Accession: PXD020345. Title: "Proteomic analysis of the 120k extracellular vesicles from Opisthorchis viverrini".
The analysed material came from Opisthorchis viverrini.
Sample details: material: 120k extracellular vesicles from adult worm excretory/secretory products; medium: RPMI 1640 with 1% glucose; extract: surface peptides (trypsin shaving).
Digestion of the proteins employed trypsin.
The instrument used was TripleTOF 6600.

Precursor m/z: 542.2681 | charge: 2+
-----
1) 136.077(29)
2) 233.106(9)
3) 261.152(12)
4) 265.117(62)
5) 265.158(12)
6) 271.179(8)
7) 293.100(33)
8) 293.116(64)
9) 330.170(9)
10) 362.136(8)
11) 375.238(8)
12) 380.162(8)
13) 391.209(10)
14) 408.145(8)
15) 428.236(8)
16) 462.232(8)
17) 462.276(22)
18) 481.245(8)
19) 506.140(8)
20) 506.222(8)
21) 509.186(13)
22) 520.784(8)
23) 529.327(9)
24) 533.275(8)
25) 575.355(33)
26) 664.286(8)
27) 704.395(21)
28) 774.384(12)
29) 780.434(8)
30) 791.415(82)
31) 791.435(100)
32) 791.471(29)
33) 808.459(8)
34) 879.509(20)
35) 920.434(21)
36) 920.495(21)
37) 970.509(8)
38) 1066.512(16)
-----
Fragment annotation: 136.077 immonium Y, 265.117 a2, 271.179 y2-17, 293.116 b2, 330.170 int(SEL), 362.136 b3-18, 375.238 y3, 462.276 y4, 509.186 b4, 533.275 parent-18(2+), 575.355 y5, 704.395 y6, 791.435 y7
Peptide call: YESELSSLR
Assignment confidence: almost certain, 99%
Calculated monoisotopic mass: 1082.5244 Da | Precursor mass error: -2.5 ppm | Matched intensity: 50% | Bonds covered: 5 of 8 | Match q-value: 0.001 | Neutral mass: 1082.522 Da